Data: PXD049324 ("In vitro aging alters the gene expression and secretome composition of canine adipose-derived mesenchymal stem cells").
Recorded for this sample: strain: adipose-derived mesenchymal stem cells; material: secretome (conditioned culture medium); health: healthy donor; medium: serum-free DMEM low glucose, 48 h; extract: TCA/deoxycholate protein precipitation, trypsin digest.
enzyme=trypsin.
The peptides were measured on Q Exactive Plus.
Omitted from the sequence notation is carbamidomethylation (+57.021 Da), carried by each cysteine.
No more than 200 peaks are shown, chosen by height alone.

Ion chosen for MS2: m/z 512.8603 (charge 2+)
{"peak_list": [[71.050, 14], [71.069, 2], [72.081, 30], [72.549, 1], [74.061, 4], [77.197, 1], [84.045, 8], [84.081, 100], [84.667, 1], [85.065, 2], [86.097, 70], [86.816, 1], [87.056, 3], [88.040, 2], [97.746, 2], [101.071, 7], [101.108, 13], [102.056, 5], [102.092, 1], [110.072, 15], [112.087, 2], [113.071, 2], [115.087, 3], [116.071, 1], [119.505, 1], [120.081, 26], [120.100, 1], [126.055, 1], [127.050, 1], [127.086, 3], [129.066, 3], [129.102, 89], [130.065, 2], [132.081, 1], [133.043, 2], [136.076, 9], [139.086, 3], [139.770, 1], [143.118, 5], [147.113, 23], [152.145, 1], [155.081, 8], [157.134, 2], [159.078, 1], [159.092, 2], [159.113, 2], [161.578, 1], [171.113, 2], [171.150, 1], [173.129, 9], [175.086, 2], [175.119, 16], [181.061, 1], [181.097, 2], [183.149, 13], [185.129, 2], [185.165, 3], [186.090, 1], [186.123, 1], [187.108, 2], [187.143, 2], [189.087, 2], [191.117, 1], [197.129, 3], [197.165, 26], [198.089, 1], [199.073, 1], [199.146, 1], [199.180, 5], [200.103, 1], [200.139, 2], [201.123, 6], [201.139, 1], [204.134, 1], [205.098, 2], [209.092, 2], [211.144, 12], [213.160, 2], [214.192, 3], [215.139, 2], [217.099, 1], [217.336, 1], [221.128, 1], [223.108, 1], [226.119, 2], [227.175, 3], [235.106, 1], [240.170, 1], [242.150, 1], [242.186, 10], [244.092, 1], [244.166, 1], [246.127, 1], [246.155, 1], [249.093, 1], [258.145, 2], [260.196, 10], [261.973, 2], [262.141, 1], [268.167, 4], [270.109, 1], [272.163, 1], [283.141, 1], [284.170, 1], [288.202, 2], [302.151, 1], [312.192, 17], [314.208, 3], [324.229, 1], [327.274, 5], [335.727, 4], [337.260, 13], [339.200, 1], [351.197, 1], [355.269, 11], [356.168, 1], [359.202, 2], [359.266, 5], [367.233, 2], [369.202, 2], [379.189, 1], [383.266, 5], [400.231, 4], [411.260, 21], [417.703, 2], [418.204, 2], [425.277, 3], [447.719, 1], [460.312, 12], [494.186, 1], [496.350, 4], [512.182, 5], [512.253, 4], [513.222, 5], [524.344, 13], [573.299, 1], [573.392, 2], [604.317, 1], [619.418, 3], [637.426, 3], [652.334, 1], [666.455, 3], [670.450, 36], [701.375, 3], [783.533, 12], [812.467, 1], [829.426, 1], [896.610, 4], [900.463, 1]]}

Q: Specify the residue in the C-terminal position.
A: Lysine (K)

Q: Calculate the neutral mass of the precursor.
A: Computed: 1023.706 Da. Method: (m/z − 1.00728) × 2.

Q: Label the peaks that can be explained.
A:
m/z 72.081: imm(V)
m/z 74.061: imm(T)
m/z 84.081: imm(K-NH3)
m/z 86.097: imm(L/I)
m/z 101.108: a1
m/z 129.102: y1-H2O
m/z 147.113: y1
m/z 214.192: a2
m/z 242.186: b2
m/z 260.196: y2
m/z 312.192: internal PIT
m/z 314.208: internal ITV
m/z 324.229: internal LIP
m/z 327.274: a3
m/z 335.727: y6++
m/z 337.260: b3-H2O
m/z 355.269: b3
m/z 359.266: y3
m/z 383.266: b7++
m/z 411.260: internal PITV
m/z 425.277: internal IPIT
m/z 460.312: y4
m/z 524.344: internal PITVI
m/z 573.392: y5
m/z 666.455: b6
m/z 670.450: y6
m/z 783.533: y7
m/z 896.610: y8

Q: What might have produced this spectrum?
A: KLIPITVIK, probability 99%

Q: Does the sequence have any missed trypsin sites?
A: 1 (after K1).